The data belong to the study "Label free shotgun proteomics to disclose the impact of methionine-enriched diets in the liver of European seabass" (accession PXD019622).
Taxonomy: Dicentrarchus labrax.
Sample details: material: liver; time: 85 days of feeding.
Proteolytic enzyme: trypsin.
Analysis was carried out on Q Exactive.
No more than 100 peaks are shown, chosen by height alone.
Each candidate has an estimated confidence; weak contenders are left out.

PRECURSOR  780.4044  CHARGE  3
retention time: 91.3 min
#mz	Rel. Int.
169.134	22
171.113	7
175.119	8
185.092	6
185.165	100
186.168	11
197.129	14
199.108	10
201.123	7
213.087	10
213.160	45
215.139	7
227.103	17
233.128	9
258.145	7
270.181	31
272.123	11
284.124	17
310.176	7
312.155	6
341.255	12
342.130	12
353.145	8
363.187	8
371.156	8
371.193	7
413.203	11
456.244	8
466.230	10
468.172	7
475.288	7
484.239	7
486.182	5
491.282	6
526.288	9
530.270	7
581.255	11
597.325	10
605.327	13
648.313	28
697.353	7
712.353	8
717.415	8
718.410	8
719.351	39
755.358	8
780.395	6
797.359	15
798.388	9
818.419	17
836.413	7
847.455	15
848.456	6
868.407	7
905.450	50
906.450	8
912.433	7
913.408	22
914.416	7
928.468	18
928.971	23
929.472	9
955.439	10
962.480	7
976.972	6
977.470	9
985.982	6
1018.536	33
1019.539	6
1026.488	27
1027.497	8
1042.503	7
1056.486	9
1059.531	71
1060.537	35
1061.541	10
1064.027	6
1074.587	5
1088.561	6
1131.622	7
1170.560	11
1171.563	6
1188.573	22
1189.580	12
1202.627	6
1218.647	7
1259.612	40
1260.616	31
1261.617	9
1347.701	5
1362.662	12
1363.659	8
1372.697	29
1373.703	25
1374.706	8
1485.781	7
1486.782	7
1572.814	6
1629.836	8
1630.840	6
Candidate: IVGVDPEGSILAEPDELNKTDK
Certainty: 99%
Close rivals: none
Mods: none | Chemical formula: C101H167N25O38 | Calculated monoisotopic mass: 2338.1904 Da | Mass error: +0.4 ppm | Share of listed intensity explained: 57% | Bond coverage: 17 of 21 | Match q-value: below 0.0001 | From protein: Cystathionine beta-synthase (LOC127378551, A0A8C4F3S7) | Position in protein: 306-327 | Species: Dicentrarchus labrax | Measured neutral mass: 2338.191 Da | Order not fixed by the main ion series: I1-V2, P6-E7, T20-K22
Annotation: a2 = 185.165; a2 M+1 = 186.168; b2 = 213.160; internal GSI = 258.145; b3 = 270.181; internal GVD = 272.123; internal PEG = 284.124; internal VDP = 312.155; internal DPE = 342.130; y3 = 363.187; internal PEGS = 371.156; internal VGVD = 371.193; internal PEGSI = 484.239; y4 = 491.282; y9(2+) = 530.270; internal PEGSIL = 597.325; y5 = 605.327; internal PDELNK = 697.353; y6 = 718.410; b9-18 = 836.413; y7 = 847.455; y7 M+1 = 848.456; y17(2+) = 928.468; y17(2+) M+1 = 928.971; y17(2+) M+2 = 929.472; y8 = 962.480; y18-18(2+) = 976.972; y18-17(2+) = 977.470; y18(2+) = 985.982; y9-17 = 1042.503; y9 = 1059.531; y9 M+1 = 1060.537; y9 M+2 = 1061.541; y20(2+) = 1064.027; y10-18 = 1170.560; y10-18 M+1 = 1171.563; y10 = 1188.573; y10 M+1 = 1189.580; y11 = 1259.612; y11 M+1 = 1260.616; y11 M+2 = 1261.617; y12 = 1372.697; y12 M+1 = 1373.703; y12 M+2 = 1374.706; y13 = 1485.781; y13 M+1 = 1486.782; y14 = 1572.814; y15 = 1629.836; y15 M+1 = 1630.840